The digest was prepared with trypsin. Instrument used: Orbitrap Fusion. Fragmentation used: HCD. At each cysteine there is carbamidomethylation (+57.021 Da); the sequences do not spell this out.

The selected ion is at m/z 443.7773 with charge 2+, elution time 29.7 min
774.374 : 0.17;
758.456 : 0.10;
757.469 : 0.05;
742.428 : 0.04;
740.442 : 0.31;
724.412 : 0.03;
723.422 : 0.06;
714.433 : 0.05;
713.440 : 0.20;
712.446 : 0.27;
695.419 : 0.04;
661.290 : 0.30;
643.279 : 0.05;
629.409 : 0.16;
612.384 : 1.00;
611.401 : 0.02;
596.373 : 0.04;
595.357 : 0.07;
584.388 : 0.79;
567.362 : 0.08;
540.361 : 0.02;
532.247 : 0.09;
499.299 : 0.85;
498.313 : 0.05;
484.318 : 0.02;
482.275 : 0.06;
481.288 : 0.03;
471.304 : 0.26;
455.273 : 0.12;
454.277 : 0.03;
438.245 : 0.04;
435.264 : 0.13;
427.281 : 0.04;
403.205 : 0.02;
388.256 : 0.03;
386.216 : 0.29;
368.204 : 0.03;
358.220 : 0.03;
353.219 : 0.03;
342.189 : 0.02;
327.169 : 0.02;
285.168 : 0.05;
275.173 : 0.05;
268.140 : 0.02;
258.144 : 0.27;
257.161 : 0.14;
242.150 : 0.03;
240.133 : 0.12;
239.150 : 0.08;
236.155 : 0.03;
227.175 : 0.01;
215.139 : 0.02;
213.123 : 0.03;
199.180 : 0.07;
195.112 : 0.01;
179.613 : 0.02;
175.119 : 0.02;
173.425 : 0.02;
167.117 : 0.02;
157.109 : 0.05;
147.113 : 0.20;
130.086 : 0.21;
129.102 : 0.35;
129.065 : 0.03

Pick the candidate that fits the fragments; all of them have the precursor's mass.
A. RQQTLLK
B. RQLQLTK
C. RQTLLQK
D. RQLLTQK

The answer is C.

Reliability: highly likely
Ion assignments: {"129.102": "y1-H2O", "130.086": "y1-NH3", "147.113": "y1", "199.180": "internal LL-CO", "215.139": "internal TL", "227.175": "internal LL", "242.150": "internal LQ", "257.161": "y2-H2O", "258.144": "y2-NH3", "268.140": "b2-NH3", "275.173": "y2", "285.168": "b2", "358.220": "a3", "368.204": "b3-H2O", "386.216": "b3", "388.256": "y3", "435.264": "prec-NH3 2+", "471.304": "a4", "481.288": "b4-H2O", "482.275": "b4-NH3", "484.318": "y4-NH3", "499.299": "b4", "584.388": "a5", "595.357": "b5-NH3", "612.384": "b5", "712.446": "a6", "723.422": "b6-NH3", "740.442": "b6"}